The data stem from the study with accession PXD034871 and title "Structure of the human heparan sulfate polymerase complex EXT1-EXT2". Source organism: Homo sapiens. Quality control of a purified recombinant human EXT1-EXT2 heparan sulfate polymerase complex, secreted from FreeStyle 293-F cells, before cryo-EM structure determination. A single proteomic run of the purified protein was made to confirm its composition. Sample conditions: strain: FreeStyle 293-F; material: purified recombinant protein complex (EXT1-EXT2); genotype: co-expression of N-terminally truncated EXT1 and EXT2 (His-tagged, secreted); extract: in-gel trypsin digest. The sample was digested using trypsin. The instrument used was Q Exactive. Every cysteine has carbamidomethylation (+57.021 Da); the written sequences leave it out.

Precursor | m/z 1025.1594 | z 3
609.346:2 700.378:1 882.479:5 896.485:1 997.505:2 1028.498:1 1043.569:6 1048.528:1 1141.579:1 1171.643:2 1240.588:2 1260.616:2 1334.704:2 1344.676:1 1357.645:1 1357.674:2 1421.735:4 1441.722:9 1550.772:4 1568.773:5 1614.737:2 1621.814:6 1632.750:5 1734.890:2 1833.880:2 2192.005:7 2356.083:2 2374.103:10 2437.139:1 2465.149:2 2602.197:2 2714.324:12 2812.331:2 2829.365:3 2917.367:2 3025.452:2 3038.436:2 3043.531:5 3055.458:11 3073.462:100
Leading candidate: unidentified